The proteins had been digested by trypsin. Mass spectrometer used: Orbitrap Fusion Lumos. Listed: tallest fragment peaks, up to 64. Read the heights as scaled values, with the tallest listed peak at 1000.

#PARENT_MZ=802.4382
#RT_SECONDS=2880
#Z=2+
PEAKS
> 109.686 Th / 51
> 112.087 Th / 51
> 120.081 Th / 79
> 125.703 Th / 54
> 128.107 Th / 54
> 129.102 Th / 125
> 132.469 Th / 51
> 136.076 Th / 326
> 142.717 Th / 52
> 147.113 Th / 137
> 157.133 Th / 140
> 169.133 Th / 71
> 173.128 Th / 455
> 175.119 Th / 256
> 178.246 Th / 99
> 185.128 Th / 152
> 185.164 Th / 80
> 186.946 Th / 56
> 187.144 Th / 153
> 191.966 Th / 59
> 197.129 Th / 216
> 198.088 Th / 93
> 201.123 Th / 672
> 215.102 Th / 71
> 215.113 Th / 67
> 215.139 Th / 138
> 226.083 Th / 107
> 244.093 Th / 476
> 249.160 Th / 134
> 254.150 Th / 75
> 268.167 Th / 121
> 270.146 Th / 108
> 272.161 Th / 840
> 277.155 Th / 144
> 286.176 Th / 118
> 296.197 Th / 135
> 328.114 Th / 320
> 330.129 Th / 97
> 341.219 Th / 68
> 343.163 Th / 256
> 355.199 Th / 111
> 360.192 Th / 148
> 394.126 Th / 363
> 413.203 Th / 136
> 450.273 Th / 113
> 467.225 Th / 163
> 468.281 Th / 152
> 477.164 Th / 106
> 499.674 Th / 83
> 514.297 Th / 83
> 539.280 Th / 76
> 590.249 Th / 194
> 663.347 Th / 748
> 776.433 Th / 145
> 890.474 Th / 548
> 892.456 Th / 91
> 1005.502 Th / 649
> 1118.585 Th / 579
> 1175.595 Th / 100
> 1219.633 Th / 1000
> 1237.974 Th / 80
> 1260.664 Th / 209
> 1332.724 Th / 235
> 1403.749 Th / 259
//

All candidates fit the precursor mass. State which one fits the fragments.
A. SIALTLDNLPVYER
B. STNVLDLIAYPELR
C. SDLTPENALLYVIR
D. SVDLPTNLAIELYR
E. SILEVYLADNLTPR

A
b and y ion matches: 12 for A, 2 for B, 1 for C, 1 for D and 5 for E.

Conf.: secure, 99%
Ions assigned: imm(R-NH3) = 112.087 | imm(Y) = 136.076 | IA-CO internal = 157.133 | PV-CO internal = 169.133 | a2 = 173.128 | y1 = 175.119 | IA internal = 185.128 | LT-CO internal = 187.144 | PV internal = 197.129 | b2 = 201.123 | LT internal = 215.139 | b3-H2O = 254.150 | ALT-H2O internal = 268.167 | b3 = 272.161 | ALT internal = 286.176 | LDN internal = 343.163 | PVY internal = 360.192 | y3 = 467.225 | b5-H2O = 468.281 | y5 = 663.347 | y6 = 776.433 | y7 = 890.474 | y8 = 1005.502 | y9 = 1118.585 | y10 = 1219.633 | y11 = 1332.724 | y12 = 1403.749